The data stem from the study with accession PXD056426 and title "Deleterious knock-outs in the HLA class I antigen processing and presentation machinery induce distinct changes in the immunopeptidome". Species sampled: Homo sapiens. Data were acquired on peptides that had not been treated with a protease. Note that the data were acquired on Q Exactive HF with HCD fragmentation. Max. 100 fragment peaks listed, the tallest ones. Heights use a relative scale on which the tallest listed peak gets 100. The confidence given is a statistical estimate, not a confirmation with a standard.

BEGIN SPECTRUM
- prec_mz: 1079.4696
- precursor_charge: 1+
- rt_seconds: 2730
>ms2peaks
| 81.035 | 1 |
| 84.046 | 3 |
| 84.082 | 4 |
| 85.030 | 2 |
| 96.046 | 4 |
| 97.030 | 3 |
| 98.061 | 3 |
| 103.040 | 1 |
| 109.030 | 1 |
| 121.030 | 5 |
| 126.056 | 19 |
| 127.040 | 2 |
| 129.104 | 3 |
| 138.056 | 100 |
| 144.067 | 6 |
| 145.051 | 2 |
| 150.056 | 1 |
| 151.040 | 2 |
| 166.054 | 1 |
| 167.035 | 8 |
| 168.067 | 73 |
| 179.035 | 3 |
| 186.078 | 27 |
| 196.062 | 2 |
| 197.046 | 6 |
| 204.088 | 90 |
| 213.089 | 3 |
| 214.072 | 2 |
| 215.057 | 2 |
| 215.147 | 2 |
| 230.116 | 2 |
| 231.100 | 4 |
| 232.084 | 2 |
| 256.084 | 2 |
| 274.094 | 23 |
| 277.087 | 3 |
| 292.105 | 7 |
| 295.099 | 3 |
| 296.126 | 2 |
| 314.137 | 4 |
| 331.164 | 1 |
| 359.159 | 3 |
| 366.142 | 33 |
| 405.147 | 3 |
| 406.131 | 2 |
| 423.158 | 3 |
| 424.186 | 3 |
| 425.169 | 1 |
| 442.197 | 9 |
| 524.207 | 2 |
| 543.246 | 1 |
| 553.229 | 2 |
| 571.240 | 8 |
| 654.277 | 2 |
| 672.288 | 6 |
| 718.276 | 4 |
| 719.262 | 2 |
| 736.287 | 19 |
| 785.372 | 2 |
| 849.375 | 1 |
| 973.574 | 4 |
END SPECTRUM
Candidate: TEIPDTQEM[Oxidation]
Confidence: probable
PTMs: oxidation on M9; Calculated mass: 1078.4489 Da; Error: +12.5 ppm; Share of listed intensity explained: 11%; Observed mass: 1078.462 Da; Residues whose order the peaks leave open: T1-E2, P4-D5
Fragment matches:
E-H2O immonium 84.046
y1 166.054
b2 231.100
y2-H2O 277.087
y2 295.099
y3-CH4SO 359.159
y3-H2O 405.147
y3 423.158
y4 524.207
y6-CH4SO 672.288
y6-H2O 718.276
y6-NH3 719.262
y6 736.287
b7 785.372
y7 849.375